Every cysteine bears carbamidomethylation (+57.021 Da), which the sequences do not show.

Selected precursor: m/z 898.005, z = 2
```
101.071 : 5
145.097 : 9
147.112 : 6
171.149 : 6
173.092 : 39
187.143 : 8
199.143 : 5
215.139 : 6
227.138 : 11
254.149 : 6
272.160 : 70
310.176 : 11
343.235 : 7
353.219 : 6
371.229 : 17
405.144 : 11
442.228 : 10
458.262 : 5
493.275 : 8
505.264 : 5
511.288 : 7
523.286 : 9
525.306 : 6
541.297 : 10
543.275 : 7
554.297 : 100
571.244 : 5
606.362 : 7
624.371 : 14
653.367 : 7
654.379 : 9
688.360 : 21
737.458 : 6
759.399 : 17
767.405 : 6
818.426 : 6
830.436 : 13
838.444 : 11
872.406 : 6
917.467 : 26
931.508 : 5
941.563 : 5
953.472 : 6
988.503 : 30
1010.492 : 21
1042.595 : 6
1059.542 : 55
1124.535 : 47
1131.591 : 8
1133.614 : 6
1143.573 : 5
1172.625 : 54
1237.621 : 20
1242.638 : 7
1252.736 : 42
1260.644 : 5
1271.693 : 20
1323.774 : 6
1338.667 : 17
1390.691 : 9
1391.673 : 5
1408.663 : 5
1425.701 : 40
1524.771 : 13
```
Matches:
* IAAGPVIIAASAAPETVSR via the M+1 peak 90%
PTMs: none; Elemental formula: C79H136N22O25; Calculated monoisotopic mass: 1793.0047 Da; Matched intensity: 23%
Fragment assignments:
y6: 688.360
y7: 759.399
y8: 830.436
y9: 917.467
y10: 988.503
y11: 1059.542
y12: 1172.625
internal-GPV: 254.149
Likely also present: TAVVSTINGDANVPFYK [z=2] - y1 147.112, b2 173.092, b3 272.160, y2 310.176, b4 371.229, b5 458.262, y4 554.297, y5 653.367, y6 767.405, y7 838.444, y8 953.472, y9 1010.492, y10 1124.535, y11 1237.621, b13 1242.638, y12 1338.667, y13 1425.701, y14 1524.771

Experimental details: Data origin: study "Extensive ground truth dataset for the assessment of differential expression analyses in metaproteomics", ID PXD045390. Peptides were produced with trypsin as the protease. The instrument in this experiment was Orbitrap Exploris 480; ions were fragmented by HCD.